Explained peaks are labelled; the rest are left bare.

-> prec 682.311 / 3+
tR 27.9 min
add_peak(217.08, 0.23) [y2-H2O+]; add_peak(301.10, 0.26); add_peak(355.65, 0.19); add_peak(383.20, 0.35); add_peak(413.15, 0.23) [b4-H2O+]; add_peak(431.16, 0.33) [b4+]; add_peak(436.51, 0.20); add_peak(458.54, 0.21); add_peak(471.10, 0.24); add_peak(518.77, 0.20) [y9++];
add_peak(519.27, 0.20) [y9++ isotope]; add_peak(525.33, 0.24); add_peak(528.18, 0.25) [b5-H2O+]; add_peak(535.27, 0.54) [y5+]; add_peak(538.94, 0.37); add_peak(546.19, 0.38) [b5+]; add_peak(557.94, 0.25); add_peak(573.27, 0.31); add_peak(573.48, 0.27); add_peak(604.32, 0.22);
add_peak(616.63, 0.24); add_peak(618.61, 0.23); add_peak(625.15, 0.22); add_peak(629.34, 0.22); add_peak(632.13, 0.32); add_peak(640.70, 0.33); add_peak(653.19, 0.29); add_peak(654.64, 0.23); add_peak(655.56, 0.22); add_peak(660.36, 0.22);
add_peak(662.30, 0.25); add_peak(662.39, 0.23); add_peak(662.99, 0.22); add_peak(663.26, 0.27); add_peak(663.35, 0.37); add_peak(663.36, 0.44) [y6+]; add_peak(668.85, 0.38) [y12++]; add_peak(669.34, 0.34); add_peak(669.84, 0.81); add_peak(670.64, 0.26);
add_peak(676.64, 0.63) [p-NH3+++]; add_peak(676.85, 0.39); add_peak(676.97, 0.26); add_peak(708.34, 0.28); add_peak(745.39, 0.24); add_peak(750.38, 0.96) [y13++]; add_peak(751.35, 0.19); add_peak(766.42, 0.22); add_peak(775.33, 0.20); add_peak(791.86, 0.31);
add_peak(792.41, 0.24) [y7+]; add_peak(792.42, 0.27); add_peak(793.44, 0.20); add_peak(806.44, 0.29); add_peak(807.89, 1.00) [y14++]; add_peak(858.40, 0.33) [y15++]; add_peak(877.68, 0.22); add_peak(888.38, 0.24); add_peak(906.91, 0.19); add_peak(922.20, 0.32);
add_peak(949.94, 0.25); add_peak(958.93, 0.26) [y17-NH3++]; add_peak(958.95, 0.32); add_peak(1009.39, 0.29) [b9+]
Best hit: (pyro)-QSMTDYGKDLMEKAKTSE - highly likely, 90%
Molecular formula: C85H137N21O33S2; Calculated monoisotopic mass: 2043.9129 Da; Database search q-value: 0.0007; Protein: Apolipoprotein A-II (Apoa2, P09813); Residues the ladder does not order: Q1-M3, G7-D9, L10-M11, A14-E18

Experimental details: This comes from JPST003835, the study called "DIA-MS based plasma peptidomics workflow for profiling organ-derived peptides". The sample originates from Mus musculus. No enzymatic digestion preceded the measurement of these peptides. Instrument of acquisition: timsTOF HT.